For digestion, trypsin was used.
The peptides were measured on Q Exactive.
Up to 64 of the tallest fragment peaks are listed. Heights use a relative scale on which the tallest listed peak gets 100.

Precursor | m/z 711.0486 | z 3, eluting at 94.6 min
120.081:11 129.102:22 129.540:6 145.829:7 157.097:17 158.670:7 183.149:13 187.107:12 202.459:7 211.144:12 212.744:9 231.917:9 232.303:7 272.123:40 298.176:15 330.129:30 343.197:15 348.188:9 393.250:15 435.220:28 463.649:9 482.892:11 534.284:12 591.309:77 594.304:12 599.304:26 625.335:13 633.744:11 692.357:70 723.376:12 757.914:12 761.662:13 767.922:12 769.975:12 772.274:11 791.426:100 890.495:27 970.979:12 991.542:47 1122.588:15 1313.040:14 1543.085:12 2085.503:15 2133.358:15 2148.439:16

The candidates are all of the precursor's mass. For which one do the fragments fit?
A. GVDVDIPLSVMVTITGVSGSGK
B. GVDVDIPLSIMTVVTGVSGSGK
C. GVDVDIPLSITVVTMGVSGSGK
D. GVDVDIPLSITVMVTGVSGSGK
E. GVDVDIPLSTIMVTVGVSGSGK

Answer: B
Number of matched b and y ions: 8 for A, 12 for B, 8 for C, 10 for D and 9 for E.

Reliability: confident
What each peak is: 129.102 is a2 | 157.097 is b2 | 183.149 is internal IP-CO | 187.107 is y2-NH3 | 211.144 is internal IP | 272.123 is b3 | 298.176 is internal PLS | 330.129 is internal DVD | 348.188 is y4 | 435.220 is y5 | 534.284 is y6 | 591.309 is y7 | 599.304 is b6 | 692.357 is y8 | 757.914 is y16-H2O 2+ | 791.426 is y9 | 890.495 is y10 | 991.542 is y11 | 1122.588 is y12